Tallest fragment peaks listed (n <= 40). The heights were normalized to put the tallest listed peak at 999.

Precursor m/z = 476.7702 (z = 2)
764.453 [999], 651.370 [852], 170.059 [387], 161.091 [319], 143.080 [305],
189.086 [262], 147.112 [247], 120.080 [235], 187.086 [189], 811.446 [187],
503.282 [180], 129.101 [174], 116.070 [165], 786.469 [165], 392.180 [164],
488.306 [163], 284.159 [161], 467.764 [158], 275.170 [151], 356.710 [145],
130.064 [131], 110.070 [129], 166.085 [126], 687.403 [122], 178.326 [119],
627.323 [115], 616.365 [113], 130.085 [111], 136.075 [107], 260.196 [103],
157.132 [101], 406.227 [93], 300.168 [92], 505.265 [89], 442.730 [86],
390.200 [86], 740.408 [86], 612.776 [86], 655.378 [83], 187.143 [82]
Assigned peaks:
147.11  y1
260.20  y2
488.31  y4
651.37  y5
764.45  y6
189.09  b2
129.10  y1-H2O
130.09  y1-NH3
284.16  b3-H2O
161.09  a2
467.76  parent-H2O^2+
392.18  int(LYD)
505.27  int(LYDL)
136.08  imm(Y)
Peptide: STLYDLLK [99%]
Modified residues: none

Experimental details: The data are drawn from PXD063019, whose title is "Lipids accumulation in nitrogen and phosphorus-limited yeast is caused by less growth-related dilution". The study's record names Yarrowia lipolytica and Rhodotorula toruloides. The sample: strain: IFO0880; material: cells; method: label-free data-dependent acquisition, Orbitrap Fusion Lumos. Digestion enzyme: trypsin. Fragmentation: HCD.